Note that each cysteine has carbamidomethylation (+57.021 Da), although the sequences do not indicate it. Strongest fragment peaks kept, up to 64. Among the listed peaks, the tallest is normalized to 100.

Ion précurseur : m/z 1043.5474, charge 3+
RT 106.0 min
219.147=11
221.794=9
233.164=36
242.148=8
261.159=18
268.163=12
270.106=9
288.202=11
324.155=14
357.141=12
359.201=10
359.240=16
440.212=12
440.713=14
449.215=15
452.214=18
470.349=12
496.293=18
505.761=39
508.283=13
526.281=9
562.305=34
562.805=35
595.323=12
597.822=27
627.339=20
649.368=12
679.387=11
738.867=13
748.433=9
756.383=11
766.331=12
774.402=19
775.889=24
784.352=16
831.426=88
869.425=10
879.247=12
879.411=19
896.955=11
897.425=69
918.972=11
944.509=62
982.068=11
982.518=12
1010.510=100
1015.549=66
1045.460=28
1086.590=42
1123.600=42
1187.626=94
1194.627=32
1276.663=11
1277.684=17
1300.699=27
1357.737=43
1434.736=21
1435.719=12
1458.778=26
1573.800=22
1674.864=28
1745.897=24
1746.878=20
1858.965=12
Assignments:
| m/z | ion |
|---|---|
| 288.202 | y2 |
| 359.240 | y3 |
| 496.293 | y4 |
| 627.339 | y5 |
| 774.402 | y6 |
| 831.426 | y7 |
| 944.509 | y8 |
| 1015.549 | y9 |
| 508.283 | y9²⁺ |
| 1086.590 | y10 |
| 1187.626 | y11 |
| 1300.699 | y12 |
| 1357.737 | y13 |
| 1458.778 | y14 |
| 1573.800 | y15 |
| 1674.864 | y16 |
| 1745.897 | y17 |
| 1858.965 | y18 |
| 1434.736 | y29²⁺ |
| 261.159 | b2 |
| 233.164 | a2 |
| 242.148 | internal ALG |
| 324.155 | internal PPE |
| 452.214 | internal PPEGA |
Rank 1: FLPPEGASGSTLILATDTGITAALGFMHAIR
Match probability: 99%
Modifications: none; Chemical formula: C141H226N36O42S; Mass error: -5.5 ppm; Intensity explained: 48%; Bond coverage: 18 of 30; From protein: FAD-binding FR-type domain-containing protein (NITMOv2_1592, A0A0K2GAL9); Taxon: Nitrospira moscoviensis

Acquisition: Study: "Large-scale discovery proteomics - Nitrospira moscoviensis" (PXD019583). Species sampled: Nitrospira moscoviensis. Conditions of this sample: run type: fraction series; strain: M-1; genome: NZ_CP011801.1; material: cells; medium: NOB mineral salts medium with nitrite; setting: membrane bioreactor, steady state; extract: soluble protein fraction, high pH reversed-phase fractionated; fraction: high pH fraction 8. Enzyme: trypsin. The instrument in this experiment was Q Exactive.